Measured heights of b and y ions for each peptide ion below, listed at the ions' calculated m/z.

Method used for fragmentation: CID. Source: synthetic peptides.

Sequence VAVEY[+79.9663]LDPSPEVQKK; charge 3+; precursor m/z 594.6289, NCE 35
171.113 1 b2
270.181 2 b3
364.719 7 y6 2+
399.224 1 b4
456.761 67 y8 2+
502.335 2 y4
514.275 2 y9 2+
570.817 3 y10 2+
642.253 2 b5
692.331 10 y11 2+
728.430 8 y6
755.338 1 b6
756.853 29 y12 2+
806.387 100 y13 2+
841.905 12 y14 2+
870.365 26 b7
912.515 9 y8

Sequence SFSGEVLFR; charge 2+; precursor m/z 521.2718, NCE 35
175.119 2 y1
235.108 26 b2
322.140 27 b3
404.222 5 y7 2+
435.271 17 y3
477.756 2 y8 2+
508.204 6 b5
534.340 17 y4
607.272 7 b6
663.382 5 y5
720.404 29 y6
807.436 100 y7
867.425 4 b8

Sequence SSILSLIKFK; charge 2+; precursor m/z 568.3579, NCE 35
175.071 2 b2
288.155 18 b3
294.181 16 y2
368.242 2 y6 2+
401.239 8 b4
422.276 17 y3
424.784 10 y7 2+
481.326 40 y8 2+
488.271 4 b5
524.842 13 y9 2+
535.360 30 y4
601.356 6 b6
648.444 25 y5
714.440 7 b7
735.476 100 y6
842.535 2 b8
848.560 69 y7
961.644 11 y8
989.603 12 b9

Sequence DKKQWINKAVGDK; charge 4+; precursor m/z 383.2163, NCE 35
147.113 12 y1
209.618 9 y4 2+
229.459 8 b5 3+
244.129 6 b2
245.137 16 y5 2+
262.140 4 y2
305.168 2 b7 3+
309.184 4 y6 2+
319.161 58 y3
343.685 10 b5 2+
347.866 2 b8 3+
366.206 100 y7 2+
372.224 34 b3
386.880 5 y10 3+
400.227 10 b6 2+
404.568 16 b10 3+
418.230 74 y4
422.748 21 y8 2+
423.575 5 b11 3+
429.579 20 y11 3+
457.248 10 b7 2+
461.917 100 b12 3+
472.277 18 y12 3+
489.267 24 y5
500.283 6 b4
515.788 11 y9 2+
521.296 41 b8 2+
556.814 9 b9 2+
579.817 2 y10 2+
606.348 2 b10 2+
617.362 2 y6
634.859 4 b11 2+
643.864 1 y11 2+
686.362 1 b5
731.405 1 y7
799.446 4 b6